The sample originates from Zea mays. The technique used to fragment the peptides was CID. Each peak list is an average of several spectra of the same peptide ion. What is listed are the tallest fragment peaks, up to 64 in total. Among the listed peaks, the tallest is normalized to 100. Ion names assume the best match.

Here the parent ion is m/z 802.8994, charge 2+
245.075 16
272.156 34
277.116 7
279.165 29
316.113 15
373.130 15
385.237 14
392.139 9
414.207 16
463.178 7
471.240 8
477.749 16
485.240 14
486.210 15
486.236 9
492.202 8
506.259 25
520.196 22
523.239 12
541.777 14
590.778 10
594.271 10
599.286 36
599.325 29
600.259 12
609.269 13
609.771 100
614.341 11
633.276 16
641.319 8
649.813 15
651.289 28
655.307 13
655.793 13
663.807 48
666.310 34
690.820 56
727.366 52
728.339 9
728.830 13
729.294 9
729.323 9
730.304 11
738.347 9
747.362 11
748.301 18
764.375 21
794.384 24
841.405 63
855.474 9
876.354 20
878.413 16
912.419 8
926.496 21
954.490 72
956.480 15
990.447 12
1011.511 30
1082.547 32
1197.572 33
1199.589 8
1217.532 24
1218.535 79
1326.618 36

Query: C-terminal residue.
L/I (leucine or isoleucine).

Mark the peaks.
245.075,internal DE
277.116,internal EF
279.165,y2
316.113,internal ADE
373.130,internal GADE
392.139,internal DEF
414.207,b3
463.178,internal ADEF
477.749,b8(2+)
485.240,b4
486.236,b4 M+1
506.259,b9(2+)
523.239,y4
541.777,b10(2+)
590.778,b11-17(2+)
594.271,y5
599.286,b11(2+)
633.276,y6-18
651.289,y6
655.307,b12-17(2+)
663.807,b12(2+)
727.366,b6
728.339,b13-18(2+)
728.830,b13-17(2+)
729.323,b13-17(2+) M+1
764.375,y7
794.384,parent-17(2+)
841.405,b7
878.413,y8
926.496,a8
954.490,b8
1011.511,b9
1082.547,b10
1197.572,b11
1326.618,b12

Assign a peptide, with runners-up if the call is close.
RQEAIENLGADEFL, 0.99

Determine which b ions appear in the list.
b3, b4, b6, b7, b8, b9, b10, b11 and b12.

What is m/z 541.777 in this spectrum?
The m/z 541.777 peak is b10(2+), meaning the first 10 residues (RQEAIENLGA), charge 2+.

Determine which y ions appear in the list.
y2, y4, y5, y6, y7 and y8.